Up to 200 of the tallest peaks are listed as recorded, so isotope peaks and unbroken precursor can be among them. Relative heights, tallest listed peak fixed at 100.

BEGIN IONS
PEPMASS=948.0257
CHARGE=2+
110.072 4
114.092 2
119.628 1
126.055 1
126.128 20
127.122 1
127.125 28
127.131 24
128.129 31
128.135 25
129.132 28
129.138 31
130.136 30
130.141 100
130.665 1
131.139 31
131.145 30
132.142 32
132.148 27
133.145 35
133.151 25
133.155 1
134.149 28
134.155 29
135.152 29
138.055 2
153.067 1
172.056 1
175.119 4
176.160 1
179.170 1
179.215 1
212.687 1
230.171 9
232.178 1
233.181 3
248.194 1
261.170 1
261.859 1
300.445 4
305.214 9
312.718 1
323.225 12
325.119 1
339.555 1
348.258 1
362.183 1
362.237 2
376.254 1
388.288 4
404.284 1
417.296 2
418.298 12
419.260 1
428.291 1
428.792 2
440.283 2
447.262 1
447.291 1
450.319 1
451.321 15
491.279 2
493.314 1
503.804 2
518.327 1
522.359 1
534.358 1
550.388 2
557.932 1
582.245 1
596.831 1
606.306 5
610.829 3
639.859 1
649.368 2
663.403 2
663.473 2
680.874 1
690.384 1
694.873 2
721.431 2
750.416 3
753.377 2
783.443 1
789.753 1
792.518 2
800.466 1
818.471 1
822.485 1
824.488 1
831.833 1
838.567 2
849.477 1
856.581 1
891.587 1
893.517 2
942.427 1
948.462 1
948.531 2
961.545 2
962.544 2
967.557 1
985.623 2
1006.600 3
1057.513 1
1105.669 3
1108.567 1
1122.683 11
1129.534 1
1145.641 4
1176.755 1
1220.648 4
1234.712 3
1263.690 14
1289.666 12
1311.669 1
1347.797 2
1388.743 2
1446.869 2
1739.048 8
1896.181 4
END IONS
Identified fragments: 451.321 is y1; 822.485 is y4; 1145.641 is y7; 376.254 is b1; 447.291 is b2; 518.327 is b3; 649.368 is b4; 750.416 is b5; 348.258 is a1; 305.214 is cleaved tag; 126.128 is reporter ion; 127.122 is reporter ion; 127.125 is reporter ion; 127.131 is reporter ion; 128.129 is reporter ion; 128.135 is reporter ion; 129.132 is reporter ion; 129.138 is reporter ion; 130.136 is reporter ion; 130.141 is reporter ion; 131.139 is reporter ion; 131.145 is reporter ion; 132.142 is reporter ion; 132.148 is reporter ion; 133.145 is reporter ion; 133.151 is reporter ion; 133.155 is reporter ion; 134.149 is reporter ion; 134.155 is reporter ion; 135.152 is reporter ion
Shortlist:
1. (+304.21)-AAAMTPPEEELK(+304.21) | high, 90%
Mass error: +0.1 ppm
Matched intensity: 75%
Backbone bonds with an ion: 7 of 11
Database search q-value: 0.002
From protein: Rab3 GTPase-activating protein catalytic subunit (RAB3GAP1, Q15042)

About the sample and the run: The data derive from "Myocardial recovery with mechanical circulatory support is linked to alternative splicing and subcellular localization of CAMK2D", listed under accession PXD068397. organism=Homo sapiens. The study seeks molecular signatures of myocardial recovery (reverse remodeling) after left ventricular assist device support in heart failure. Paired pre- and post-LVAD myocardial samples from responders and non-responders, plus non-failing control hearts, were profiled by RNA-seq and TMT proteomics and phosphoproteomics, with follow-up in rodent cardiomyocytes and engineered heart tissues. Proteolysis was carried out with trypsin. Acquisition was done on Q Exactive HF-X. Fragment m/z values are singly charged equivalents where a charge could be assigned, and as recorded otherwise.